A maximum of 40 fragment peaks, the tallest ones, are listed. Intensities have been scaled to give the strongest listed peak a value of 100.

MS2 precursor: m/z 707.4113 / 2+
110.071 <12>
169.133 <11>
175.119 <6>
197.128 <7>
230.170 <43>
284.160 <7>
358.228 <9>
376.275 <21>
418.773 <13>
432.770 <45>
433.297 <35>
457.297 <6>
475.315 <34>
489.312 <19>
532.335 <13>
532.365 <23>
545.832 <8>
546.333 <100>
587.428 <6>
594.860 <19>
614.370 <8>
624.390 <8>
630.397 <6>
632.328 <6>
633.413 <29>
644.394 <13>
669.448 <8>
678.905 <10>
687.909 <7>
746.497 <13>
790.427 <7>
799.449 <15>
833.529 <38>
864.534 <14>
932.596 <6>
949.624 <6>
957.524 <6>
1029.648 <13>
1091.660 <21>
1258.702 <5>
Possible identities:
1) (+229.16)-QVAFDFTK(+229.16) (90%)
PTMs: a TMT 6/10/11-plex tag on the N-terminus and a TMT 6/10/11-plex tag on K8; Formula: C61[13C]8H106N12[15N]2O17; Precursor mass error: +0.8 ppm; Bond coverage: 4 of 7; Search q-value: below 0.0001; Protein's organism: Mus musculus; Measured neutral mass: 1412.808 Da; Order taken from the database: A3-D5, F6-T7
Explained peaks:
110.071 <12> ?
169.133 <11> ?
175.119 <6> ?
197.128 <7> ?
230.170 <43> cleaved tag
284.160 <7> ?
358.228 <9> b1
376.275 <21> y1
418.773 <13> ?
432.770 <45> ?
433.297 <35> ?
457.297 <6> b2
475.315 <34> ?
489.312 <19> ?
532.335 <13> ?
532.365 <23> ?
545.832 <8> ?
546.333 <100> ?
587.428 <6> ?
594.860 <19> ?
614.370 <8> ?
624.390 <8> y3
630.397 <6> ?
632.328 <6> ?
633.413 <29> ?
644.394 <13> ?
669.448 <8> ?
678.905 <10> ?
687.909 <7> ?
746.497 <13> ?
790.427 <7> b5
799.449 <15> ?
833.529 <38> ?
864.534 <14> ?
932.596 <6> ?
949.624 <6> ?
957.524 <6> y6
1029.648 <13> ?
1091.660 <21> ?
1258.702 <5> ?

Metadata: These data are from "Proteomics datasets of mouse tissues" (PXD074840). Taxonomy: Mus musculus. Sample conditions: strain: C57BL/6N; sex: male and female mixed in TMT set. The proteins underwent trypsin digestion. MS/MS on Orbitrap Exploris 240, fragmentation by HCD.